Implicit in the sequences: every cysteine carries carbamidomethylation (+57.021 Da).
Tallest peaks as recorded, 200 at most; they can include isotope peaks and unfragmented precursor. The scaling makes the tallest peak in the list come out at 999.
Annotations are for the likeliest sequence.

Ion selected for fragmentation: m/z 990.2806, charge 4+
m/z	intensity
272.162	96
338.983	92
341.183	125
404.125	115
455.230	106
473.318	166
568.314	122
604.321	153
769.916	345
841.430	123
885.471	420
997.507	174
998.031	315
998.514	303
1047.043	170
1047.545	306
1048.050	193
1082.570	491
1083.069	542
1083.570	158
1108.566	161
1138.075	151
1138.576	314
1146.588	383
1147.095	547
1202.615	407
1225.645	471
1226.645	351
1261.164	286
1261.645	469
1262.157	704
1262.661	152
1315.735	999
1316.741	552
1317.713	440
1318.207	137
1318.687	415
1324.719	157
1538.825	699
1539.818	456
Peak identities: y11 at 1315.74; b17 at 1538.83; y11 M+1 at 1316.74; y19 2+ M+1 at 1147.10; y18 2+ M+1 at 1083.07; y18 2+ at 1082.57; b14 at 1225.65; b17 M+1 at 1539.82; y22 2+ at 1317.71; b10 at 885.47; y19 2+ at 1146.59; b14 M+1 at 1226.65; y19-NH3 2+ M+1 at 1138.58; y17 2+ M+1 at 1047.55; y21 2+ at 1261.16; y17 2+ M+2 at 1048.05; y16 2+ at 997.51; y17 2+ at 1047.04; y4 at 473.32; b13-H2O at 1108.57; y18 2+ M+2 at 1083.57; b15 at 1324.72; y19-NH3 2+ at 1138.08; y22 2+ M+1 at 1318.21; b4-H2O at 341.18; b7-H2O at 568.31; internal NEC at 404.13; b6-H2O at 455.23; b3 at 272.16
Candidate: IGTSGGIGLEPGSVVITQQAVNECFKPEFEQIVLGKR - fairly high
Mods: only the fixed ones
Molecular formula: C175H285N47O55S
Calculated monoisotopic mass: 3957.0670 Da
Mass error: +6.6 ppm
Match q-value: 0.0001
Protein match: Uridine phosphorylase 1 (Upp1, P52624)
Location: 140-176
Protein's organism: Mus musculus
Order not fixed by the main ion series: I1-T3, S4-E10, P11-V14, N22-K26, P27-V33, L34-R37

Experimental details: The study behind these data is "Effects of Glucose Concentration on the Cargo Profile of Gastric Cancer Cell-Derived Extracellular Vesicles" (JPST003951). The sample analysed here came from Mus musculus. Digestion was done with trypsin. These spectra were measured on Q Exactive.